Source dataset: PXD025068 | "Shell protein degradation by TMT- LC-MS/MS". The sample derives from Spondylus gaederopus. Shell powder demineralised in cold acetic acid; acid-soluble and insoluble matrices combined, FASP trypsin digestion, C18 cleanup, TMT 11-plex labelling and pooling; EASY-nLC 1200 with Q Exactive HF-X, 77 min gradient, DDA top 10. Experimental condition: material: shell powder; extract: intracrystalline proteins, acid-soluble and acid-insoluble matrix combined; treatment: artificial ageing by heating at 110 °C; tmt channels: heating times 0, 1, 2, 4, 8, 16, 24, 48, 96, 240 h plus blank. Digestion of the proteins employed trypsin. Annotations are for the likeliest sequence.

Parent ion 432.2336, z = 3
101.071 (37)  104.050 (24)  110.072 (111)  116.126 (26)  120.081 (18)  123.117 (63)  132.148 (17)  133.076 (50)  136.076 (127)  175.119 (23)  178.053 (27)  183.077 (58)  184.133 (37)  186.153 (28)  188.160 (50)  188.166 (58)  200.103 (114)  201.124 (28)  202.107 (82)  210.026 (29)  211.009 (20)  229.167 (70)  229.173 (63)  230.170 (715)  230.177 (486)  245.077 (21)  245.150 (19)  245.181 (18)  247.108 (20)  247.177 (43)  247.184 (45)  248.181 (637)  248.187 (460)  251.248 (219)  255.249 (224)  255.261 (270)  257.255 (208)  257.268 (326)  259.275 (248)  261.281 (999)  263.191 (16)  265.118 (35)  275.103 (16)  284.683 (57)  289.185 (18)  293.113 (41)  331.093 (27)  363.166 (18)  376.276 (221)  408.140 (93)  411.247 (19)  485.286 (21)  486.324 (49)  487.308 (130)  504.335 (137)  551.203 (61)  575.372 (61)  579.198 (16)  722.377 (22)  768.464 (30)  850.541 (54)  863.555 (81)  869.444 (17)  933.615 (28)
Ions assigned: y1+ (376.28); y2+ (504.34); y3+ (575.37); b2+ (200.10); b3+ (363.17); y2-H2O+ (486.32); y2-NH3+ (487.31); b2-NH3+ (183.08); Q immonium (101.07); Y immonium (136.08); cleaved tag (230.17)
Likeliest peptide: AQYEDIAQK[TMT6plex]
Confidence: leaning, 80%
Not ruled out: anything else (doubtful, 20%)
Observed mass: 1293.679 Da